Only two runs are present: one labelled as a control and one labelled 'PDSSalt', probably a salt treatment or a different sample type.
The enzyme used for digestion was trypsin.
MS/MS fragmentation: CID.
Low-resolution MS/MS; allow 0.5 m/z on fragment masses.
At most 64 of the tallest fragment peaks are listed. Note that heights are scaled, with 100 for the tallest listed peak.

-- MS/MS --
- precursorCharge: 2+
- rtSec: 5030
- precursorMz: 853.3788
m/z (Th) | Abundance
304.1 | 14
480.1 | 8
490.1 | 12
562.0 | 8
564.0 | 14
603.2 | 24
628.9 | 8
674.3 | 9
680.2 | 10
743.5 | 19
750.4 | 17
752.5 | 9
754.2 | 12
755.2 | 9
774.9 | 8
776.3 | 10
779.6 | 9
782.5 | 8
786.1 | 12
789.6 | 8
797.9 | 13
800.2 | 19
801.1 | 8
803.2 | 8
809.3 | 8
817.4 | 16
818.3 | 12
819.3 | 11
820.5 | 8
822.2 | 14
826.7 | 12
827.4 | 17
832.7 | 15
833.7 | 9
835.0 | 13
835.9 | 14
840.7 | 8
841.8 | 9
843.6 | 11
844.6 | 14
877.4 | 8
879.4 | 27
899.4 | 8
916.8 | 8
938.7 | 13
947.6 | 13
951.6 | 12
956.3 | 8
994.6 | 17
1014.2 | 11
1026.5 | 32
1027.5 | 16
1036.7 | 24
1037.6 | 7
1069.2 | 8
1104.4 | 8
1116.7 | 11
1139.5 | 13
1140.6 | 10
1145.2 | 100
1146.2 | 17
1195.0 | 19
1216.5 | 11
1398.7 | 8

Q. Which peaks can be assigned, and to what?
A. 304.1 [y2] | 480.1 [b4] | 490.1 [y4] | 603.2 [y5] | 680.2 [b6] | 750.4 [y6] | 809.3 [b7-H2O] | 827.4 [b7] | 844.6 [parent-H2O^2+] | 879.4 [y7] | 956.3 [b8] | 1026.5 [y8] | 1027.5 [y8 iso1] | 1139.5 [y9] | 1140.6 [y9 iso1] | 1216.5 [b10] | 1398.7 [y12]

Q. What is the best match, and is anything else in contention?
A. C(cam)FDGSLFEFIADER (prob. 0.99)

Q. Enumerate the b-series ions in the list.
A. b4, b6, b7, b8 and b10.

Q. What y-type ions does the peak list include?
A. y2, y4, y5, y6, y7, y8, y9 and y12.